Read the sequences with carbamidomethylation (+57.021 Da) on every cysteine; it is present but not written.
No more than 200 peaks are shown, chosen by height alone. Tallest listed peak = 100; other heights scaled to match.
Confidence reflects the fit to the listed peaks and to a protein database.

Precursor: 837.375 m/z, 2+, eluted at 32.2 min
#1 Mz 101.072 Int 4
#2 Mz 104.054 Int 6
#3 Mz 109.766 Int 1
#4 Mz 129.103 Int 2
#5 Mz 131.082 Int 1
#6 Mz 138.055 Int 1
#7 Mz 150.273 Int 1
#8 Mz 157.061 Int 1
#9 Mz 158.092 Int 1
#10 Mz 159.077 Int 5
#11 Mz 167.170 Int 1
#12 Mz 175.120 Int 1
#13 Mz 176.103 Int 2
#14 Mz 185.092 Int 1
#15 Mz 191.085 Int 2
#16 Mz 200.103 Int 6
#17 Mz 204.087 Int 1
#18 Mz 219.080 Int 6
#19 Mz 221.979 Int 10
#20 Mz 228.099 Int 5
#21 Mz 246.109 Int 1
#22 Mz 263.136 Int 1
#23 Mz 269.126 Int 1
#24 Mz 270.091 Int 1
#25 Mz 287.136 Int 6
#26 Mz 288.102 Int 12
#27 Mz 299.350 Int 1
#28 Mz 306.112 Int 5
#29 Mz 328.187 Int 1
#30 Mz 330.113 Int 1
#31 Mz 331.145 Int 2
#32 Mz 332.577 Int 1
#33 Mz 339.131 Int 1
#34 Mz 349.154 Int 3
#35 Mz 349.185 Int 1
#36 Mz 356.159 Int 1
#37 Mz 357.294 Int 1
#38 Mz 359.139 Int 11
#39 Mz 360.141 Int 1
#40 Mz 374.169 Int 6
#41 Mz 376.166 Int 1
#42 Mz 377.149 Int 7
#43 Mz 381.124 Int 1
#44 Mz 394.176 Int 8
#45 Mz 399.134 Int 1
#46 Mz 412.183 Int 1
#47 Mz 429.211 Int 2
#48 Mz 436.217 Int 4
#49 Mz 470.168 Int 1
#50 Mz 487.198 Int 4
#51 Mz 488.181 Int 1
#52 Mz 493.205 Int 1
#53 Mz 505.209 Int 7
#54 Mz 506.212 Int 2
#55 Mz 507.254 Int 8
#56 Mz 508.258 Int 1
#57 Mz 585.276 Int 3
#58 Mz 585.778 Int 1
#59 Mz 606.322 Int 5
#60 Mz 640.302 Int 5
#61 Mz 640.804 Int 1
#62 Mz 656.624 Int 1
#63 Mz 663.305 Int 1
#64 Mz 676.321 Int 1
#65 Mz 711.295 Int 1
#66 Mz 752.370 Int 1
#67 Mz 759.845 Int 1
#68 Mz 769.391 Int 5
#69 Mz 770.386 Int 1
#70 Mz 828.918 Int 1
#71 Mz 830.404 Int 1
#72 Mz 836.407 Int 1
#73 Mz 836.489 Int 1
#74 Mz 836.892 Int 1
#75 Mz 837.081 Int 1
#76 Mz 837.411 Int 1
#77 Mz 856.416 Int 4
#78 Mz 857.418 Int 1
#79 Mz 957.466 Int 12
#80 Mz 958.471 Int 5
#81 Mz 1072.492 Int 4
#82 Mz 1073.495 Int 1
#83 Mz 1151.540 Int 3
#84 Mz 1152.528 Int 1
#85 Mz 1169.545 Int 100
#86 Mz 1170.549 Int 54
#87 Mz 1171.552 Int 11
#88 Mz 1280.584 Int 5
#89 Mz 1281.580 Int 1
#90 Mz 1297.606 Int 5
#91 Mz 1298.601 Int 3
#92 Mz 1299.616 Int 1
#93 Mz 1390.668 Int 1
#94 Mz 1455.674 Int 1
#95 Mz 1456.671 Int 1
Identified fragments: y1+ 175.120 | y3+ 349.185 | y4+ 436.217 | y5+ 507.254 | y6+ 606.322 | y7+ 769.391 | y8+ 856.416 | y9+ 957.466 | y10+ 1072.492 | y11+ 1169.545 | y11++ 585.276 | y12+ 1297.606 | y14+ 1455.674 | b2+ 219.080 | b3+ 306.112 | b4+ 377.149 | b5+ 505.209 | y1-NH3+ 158.092 | y11-H2O+ 1151.540 | y11-NH3+ 1152.528 | y12-NH3+ 1280.584 | y12-H2O++ 640.302 | b3-H2O+ 288.102 | b4-H2O+ 359.139 | b5-H2O+ 487.198 | b5-NH3+ 488.181 | a2+ 191.085 | a4+ 349.154 | internal-SA-CO 131.082 | internal-SA 159.077 | internal-AQ 200.103 | internal-SSA-H2O 228.099 | internal-SSA 246.109 | internal-SAQ-H2O 269.126 | internal-SAQ 287.136 | internal-SSAQ 374.169 | internal-AQPD 412.183 | internal-PDTSYV 663.305 | Q immonium 101.072 | M immonium 104.054 | b4-H2O+ isotope 360.141 | b5+ isotope 506.212 | y5+ isotope 508.258 | y11++ isotope 585.778 | y12-H2O++ isotope 640.804 | y8+ isotope 857.418 | y9+ isotope 958.471 | y10+ isotope 1073.495 | y11+ isotope 1170.549 | y11+ 2nd isotope 1171.552 | y12-NH3+ isotope 1281.580 | y12+ isotope 1298.601 | y14+ isotope 1456.671
Candidate sequences: {"MSSAQPDTSYVASSSR": "very strong"}
Mods: none | Molecular formula: C67H108N20O28S | Explained intensity: 86% | From protein: Telomerase Cajal body protein 1 (WRAP53, Q9BUR4) | Protein positions: 235-250 | Residues the ladder does not order: M1-S2

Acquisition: Species of origin: Homo sapiens. Sample details: material: bladder tissue; method: LC-MS/MS, Q Exactive HF. The method of fragmentation was HCD.